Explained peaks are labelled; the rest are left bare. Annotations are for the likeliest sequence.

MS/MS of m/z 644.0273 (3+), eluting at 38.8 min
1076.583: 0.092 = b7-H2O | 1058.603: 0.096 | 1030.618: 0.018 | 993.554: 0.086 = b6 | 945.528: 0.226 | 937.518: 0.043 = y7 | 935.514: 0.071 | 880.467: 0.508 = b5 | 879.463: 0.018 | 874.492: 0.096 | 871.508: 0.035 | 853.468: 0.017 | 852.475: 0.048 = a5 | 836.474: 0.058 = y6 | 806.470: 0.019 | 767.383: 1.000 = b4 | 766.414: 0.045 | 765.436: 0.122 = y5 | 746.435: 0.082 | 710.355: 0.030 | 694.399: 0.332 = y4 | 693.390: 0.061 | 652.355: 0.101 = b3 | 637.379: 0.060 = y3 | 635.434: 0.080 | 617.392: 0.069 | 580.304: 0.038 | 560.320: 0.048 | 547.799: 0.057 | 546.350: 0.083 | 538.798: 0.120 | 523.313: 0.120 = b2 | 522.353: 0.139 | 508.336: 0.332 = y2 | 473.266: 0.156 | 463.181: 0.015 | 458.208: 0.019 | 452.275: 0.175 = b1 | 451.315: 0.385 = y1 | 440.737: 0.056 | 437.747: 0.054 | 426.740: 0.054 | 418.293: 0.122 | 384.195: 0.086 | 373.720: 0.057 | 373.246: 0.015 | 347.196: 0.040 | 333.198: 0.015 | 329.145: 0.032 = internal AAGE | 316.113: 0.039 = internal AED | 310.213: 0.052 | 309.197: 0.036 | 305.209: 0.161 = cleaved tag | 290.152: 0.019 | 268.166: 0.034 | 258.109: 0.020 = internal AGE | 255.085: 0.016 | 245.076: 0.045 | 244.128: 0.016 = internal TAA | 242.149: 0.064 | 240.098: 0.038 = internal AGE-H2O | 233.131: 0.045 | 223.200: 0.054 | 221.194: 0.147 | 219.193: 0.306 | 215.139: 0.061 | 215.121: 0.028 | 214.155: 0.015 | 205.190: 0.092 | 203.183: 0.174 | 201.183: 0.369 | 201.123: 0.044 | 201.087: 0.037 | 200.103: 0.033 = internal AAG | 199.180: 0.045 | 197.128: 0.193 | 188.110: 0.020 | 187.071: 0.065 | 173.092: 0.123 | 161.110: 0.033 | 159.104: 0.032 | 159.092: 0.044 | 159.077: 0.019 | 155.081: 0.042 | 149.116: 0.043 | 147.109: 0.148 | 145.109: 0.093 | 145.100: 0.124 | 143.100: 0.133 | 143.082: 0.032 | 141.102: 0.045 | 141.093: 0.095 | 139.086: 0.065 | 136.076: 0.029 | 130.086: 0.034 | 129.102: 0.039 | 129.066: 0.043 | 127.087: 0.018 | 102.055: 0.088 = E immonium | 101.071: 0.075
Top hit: [iTRAQ8plex]-FAEDILTAAGEGK[iTRAQ8plex] (almost certain, 99%)
PTMs: an iTRAQ 8-plex tag on the N-terminus and an iTRAQ 8-plex tag on K13 | Formula: C72[13C]14H140N20[15N]2O27 | Precursor error: -3.5 ppm | Backbone bonds with an ion: 12 of 12 | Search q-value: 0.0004 | Protein: Hrp-dependent type III effector protein (MAE_38990, B0JPZ7) | Residues: 216-228 | Observed mass: 1929.060 Da | Order not fixed by the main ion series: none

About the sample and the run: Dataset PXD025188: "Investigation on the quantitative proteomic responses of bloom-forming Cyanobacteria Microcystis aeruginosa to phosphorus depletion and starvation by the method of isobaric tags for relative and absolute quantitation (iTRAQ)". Sample origin: Microcystis aeruginosa. The study asks how phosphorus limitation changes the proteome of the bloom-forming cyanobacterium Microcystis aeruginosa FACHB-905 and its microcystin production. Cultures were grown for 7 days at 5.4, 0.054 or 0 mg/L phosphorus, and biological replicates were combined in one 8-plex iTRAQ experiment. The runs are the 15 SCX fractions of that single labelled mixture. The sample: strain: FACHB-905; material: cells; medium: BG-11 with varied phosphorus; time: 7 days; mixed conditions: phosphorus 5.4 mg/L (2 replicates), 0.054 mg/L (3 replicates), 0 mg/L (3 replicates); fraction: SCX fraction 5. Digestion protease: trypsin. The measurements used Q Exactive HF as the mass spectrometer and HCD for fragmentation.